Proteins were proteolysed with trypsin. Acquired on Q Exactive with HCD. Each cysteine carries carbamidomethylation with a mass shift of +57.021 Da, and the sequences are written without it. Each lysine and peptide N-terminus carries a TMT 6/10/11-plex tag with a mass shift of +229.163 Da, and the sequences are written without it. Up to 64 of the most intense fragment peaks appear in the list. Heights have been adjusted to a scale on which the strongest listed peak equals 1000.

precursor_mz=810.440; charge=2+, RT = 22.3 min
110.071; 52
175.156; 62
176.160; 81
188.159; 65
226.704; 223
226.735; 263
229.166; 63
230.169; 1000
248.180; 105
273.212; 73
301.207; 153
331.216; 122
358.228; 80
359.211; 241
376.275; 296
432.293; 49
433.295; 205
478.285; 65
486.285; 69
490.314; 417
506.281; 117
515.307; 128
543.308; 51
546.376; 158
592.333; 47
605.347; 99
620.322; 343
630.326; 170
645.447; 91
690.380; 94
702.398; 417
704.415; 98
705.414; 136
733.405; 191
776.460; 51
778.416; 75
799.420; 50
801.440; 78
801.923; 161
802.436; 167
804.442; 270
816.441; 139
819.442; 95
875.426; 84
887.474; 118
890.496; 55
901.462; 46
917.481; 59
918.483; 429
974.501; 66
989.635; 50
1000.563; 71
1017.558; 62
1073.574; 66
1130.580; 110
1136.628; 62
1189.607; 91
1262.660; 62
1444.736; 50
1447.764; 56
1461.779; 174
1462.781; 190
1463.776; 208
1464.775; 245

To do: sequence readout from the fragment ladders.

Precursor record: m/z 810.440 | charge 2+ | neutral mass 1618.865 Da.

With water plus a proton (19.018) as the starting point, the y ladder from the C-terminus reads:
y1 376.275: +357.257 = K(+229.16)
y2 490.314: +114.039 = N
y3 605.347: +115.033 = D
y4 702.398: +97.051 = P
y5 816.441: +114.043 = N
y6 887.474: +71.033 = A
y7 1000.563: +113.089 = L/I
The whole peptide (MH+) lies 619.31 above the last y ion, matching a gap that this step does not resolve

The b series is read from the N-terminus and starts from a proton (1.007):
b1 359.211: +358.204 = E with the terminal +229.16
b2 506.281: +147.070 = F
b3 620.322: +114.041 = N
b4 733.405: +113.083 = L/I
b5 804.442: +71.037 = A
b6 918.483: +114.041 = N
b8 1130.580: +212.097 = perhaps D + P (order unknown)
(MH+ - H2O) less the final b ion: 471.28 = perhaps K(+229.16) + N (order unknown)

The assignment is EFNLANPDNK, and calculation gives its mass as 1618.872 Da. The steps do not tell L from I, so the letters chosen there are not shown by the ladders.

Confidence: 99%
Ions assigned:
230.169: intact tag
918.483: b6
490.314: y2
702.398: y4
620.322: b3
376.275: y1
804.442: b5
359.211: b1
733.405: b4
802.436: precursor-NH3++ isotope
801.923: precursor-NH3++
816.441: y5
705.414: a4
331.216: a1
887.474: y6
506.281: b2
1130.580: b8
605.347: y3
801.440: precursor-H2O++
1000.563: y7
478.285: a2
890.496: a6
799.420: y5-NH3
592.333: a3
901.462: b6-NH3